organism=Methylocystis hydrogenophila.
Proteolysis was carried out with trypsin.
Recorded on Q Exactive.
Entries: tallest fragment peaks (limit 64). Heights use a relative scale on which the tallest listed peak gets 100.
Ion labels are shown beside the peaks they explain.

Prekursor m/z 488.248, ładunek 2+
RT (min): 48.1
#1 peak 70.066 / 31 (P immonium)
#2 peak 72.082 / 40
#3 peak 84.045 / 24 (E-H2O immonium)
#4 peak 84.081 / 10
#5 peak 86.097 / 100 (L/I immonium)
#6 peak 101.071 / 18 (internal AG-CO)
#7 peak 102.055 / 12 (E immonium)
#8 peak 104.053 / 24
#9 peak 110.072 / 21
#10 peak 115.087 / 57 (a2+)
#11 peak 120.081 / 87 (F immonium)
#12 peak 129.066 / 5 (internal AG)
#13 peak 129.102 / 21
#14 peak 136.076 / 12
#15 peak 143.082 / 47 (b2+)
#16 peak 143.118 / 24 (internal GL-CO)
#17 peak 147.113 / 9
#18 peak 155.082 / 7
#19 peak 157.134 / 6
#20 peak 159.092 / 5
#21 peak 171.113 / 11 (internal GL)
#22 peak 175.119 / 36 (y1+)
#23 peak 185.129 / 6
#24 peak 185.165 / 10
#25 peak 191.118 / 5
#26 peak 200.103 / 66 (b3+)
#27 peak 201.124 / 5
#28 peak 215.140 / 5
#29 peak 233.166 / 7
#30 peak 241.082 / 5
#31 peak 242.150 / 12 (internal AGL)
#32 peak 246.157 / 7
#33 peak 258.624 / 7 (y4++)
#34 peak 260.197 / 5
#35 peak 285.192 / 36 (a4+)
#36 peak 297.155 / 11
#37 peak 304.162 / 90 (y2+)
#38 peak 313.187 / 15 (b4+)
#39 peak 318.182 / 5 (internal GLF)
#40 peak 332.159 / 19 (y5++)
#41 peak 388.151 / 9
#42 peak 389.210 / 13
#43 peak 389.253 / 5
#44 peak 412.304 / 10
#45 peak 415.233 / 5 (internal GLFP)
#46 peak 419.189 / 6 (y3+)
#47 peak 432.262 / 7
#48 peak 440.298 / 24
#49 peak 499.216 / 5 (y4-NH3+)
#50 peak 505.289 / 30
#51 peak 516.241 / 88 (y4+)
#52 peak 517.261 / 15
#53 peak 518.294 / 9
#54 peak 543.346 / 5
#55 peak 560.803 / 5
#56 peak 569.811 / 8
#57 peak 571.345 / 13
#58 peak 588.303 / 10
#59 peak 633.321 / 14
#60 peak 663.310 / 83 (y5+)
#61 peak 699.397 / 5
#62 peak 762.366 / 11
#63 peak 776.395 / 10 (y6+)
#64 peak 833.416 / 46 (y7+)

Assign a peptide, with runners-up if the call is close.
AAGLFPDER
Confidence: near certain, 99%

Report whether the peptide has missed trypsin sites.
There are none.